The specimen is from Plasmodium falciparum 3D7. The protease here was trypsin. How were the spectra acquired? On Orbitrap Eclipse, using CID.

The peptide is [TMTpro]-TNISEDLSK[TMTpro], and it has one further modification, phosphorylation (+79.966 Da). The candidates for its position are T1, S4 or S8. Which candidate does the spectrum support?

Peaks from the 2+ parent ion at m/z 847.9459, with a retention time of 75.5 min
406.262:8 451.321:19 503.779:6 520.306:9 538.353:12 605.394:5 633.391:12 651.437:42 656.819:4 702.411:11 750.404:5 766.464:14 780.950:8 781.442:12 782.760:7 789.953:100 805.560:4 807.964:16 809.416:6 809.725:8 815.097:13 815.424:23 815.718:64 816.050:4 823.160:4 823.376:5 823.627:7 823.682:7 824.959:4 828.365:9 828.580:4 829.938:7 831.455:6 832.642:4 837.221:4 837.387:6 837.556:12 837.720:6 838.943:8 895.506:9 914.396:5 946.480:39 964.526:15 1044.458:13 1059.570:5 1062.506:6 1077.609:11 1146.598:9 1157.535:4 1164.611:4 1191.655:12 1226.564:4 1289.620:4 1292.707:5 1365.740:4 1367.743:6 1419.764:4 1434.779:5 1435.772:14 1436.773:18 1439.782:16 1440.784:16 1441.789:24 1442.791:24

The position is S4, as in [TMTpro]-TNIS[Phospho]EDLSK[TMTpro]. The modification must be on S4, not on T1, to fit b1 at 406.262, b2 at 520.306 and b3 at 633.391. For y3 at 651.437, y4 at 766.464 and b6 at 1044.458, S4 gives a match and placement on S8 gives none.

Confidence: 0.99
Peak identities: 406.26: b1 | 451.32: y1 | 520.31: b2 | 538.35: y2 | 605.39: a3 | 633.39: b3 | 651.44: y3 | 702.41: b4-H3PO4 | 766.46: y4 | 831.46: b5-H3PO4 | 838.94: parent-H2O++ | 895.51: y5 | 946.48: b6-H3PO4 | 964.53: y6-H3PO4 | 1044.46: b6 | 1059.57: b7-H3PO4 | 1062.51: y6 | 1077.61: y7-H3PO4 | 1146.60: b8-H3PO4 | 1157.54: b7 | 1191.66: y8-H3PO4 | 1226.56: b8-H2O | 1289.62: y8